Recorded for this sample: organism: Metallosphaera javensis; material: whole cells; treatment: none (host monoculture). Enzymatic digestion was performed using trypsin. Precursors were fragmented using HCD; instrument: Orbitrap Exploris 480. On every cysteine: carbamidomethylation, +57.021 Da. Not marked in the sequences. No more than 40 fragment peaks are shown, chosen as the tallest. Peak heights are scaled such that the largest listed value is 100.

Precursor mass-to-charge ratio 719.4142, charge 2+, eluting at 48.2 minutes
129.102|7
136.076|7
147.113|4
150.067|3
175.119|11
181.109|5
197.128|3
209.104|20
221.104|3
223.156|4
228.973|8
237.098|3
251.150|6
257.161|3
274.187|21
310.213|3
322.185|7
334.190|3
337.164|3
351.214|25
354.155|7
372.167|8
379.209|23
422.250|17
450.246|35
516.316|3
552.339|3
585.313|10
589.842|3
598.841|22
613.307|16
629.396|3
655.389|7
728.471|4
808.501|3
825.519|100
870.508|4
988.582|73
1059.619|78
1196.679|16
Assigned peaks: [(136.076, "immonium Y"), (175.119, "y1"), (181.109, "int HA-CO"), (197.128, "int PV"), (209.104, "int HA"), (223.156, "int LH-CO"), (251.150, "int LH"), (257.161, "y2-NH3"), (274.187, "y2"), (310.213, "int PVL"), (322.185, "int ALH"), (351.214, "a4"), (372.167, "int HAY"), (379.209, "b4"), (422.250, "a5"), (450.246, "b5"), (516.316, "y4"), (552.339, "int PVLLE"), (585.313, "a6"), (589.842, "y10-H2O++"), (598.841, "y10++"), (613.307, "b6"), (629.396, "y5"), (655.389, "y11++"), (728.471, "y6"), (825.519, "y7"), (988.582, "y8"), (1059.619, "y9"), (1196.679, "y10")]
Match: GALHAYPVLLEVR, 99%
Molecular formula: C67H108N18O17; Mass error: -0.1 ppm; Bonds covered: 10 of 12; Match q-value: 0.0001; Observed mass: 1436.814 Da; Stretches of unproven order: G1-A2, L10-E11